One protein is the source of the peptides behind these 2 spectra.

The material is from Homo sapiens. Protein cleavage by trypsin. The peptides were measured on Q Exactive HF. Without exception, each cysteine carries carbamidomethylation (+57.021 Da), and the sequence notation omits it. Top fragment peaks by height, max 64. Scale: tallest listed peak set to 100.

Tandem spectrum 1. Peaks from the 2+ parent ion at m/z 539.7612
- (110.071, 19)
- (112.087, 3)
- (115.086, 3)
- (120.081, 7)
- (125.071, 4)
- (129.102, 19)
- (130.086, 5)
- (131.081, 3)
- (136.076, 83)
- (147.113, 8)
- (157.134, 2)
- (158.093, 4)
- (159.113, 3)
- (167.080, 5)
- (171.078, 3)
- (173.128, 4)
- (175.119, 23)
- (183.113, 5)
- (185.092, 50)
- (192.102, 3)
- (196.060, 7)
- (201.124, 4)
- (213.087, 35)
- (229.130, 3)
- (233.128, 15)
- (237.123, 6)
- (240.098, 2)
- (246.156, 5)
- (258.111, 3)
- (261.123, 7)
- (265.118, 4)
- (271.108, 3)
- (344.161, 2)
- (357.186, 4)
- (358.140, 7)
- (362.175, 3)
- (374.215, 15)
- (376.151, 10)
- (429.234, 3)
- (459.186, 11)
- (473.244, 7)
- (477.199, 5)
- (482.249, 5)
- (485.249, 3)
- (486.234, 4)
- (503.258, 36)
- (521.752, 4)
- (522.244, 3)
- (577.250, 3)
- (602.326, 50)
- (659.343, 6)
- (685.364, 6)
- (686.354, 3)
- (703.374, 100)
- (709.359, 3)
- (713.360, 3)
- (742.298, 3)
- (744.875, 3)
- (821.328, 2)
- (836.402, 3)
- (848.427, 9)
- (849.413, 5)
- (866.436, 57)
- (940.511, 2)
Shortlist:
1. DPYTVEQAR, probability 99%
What each peak is:
| m/z | ion |
|---|---|
| 703.374 | y6 |
| 136.076 | immonium Y |
| 866.436 | y7 |
| 185.092 | a2 |
| 602.326 | y5 |
| 503.258 | y4 |
| 213.087 | b2 |
| 175.119 | y1 |
| 233.128 | PY-CO internal |
| 374.215 | y3 |
| 459.186 | b4-H2O |
| 376.151 | b3 |
| 848.427 | y7-H2O |
| 473.244 | y8-H2O++ |
| 358.140 | b3-H2O |
| 261.123 | PY internal |
| 237.123 | YT-CO internal |
| 685.364 | y6-H2O |
| 849.413 | y7-NH3 |
| 477.199 | b4 |
| 246.156 | y2 |
| 183.113 | TV-H2O internal |
| 482.249 | y8++ |
| 173.128 | TV-CO internal |
| 201.124 | TV internal |
| 158.093 | y1-NH3 |
| 357.186 | y3-NH3 |
| 265.118 | YT internal |
| 486.234 | y4-NH3 |
| 686.354 | y6-NH3 |
| 258.111 | EQ internal |
| 112.087 | immonium R-NH3 |
| 229.130 | y2-NH3 |
| 485.249 | y4-H2O |
| 240.098 | EQ-H2O internal |

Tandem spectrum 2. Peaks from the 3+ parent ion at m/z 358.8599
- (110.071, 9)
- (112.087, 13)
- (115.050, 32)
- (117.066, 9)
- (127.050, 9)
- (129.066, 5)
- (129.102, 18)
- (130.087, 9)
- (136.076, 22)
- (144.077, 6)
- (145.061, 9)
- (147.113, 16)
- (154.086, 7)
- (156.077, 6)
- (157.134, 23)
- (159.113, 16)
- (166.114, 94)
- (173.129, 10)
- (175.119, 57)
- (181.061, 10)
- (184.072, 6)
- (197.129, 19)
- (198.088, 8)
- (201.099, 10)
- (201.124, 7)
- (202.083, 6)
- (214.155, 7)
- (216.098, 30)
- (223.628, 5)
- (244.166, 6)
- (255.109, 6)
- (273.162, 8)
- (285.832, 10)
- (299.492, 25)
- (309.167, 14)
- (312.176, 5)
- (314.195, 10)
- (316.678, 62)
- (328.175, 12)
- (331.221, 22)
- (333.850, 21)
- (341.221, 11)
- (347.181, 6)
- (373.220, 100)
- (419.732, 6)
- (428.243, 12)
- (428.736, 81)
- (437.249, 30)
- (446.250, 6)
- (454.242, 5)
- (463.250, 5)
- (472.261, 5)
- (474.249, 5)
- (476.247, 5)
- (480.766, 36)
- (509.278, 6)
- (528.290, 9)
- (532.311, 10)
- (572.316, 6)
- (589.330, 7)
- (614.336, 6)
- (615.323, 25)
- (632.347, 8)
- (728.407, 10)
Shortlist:
1. GGSQLSVDRR, probability 99%
What each peak is:
| m/z | ion |
|---|---|
| 373.220 | y6++ |
| 166.114 | y2++ |
| 428.736 | y7-NH3++ |
| 316.678 | y5++ |
| 175.119 | y1 |
| 480.766 | y8++ |
| 115.050 | b2 |
| 216.098 | SQ internal |
| 437.249 | y7++ |
| 615.323 | y5-NH3 |
| 331.221 | y2 |
| 112.087 | immonium R-NH3 |
| 173.129 | LS-CO internal |
| 728.407 | y6-NH3 |
| 314.195 | y2-NH3 |
| 145.061 | GS internal |
| 528.290 | y4-NH3 |
| 117.066 | GS-CO internal |
| 127.050 | GS-H2O internal |
| 198.088 | SQ-H2O internal |
| 273.162 | y4++ |
| 632.347 | y5 |
| 201.124 | LS internal |
| 184.072 | b3-H2O |
| 446.250 | y3 |
| 509.278 | y9++ |
| 202.083 | b3 |
| 614.336 | y5-H2O |
| 223.628 | y3++ |

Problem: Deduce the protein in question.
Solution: Peroxidasin homolog (PXDN, Q92626).

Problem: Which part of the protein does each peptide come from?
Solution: GGSQLSVDRR (469-478), DPYTVEQAR (666-674).

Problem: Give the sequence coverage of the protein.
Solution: 19 of 1479 amino acid residues (1%).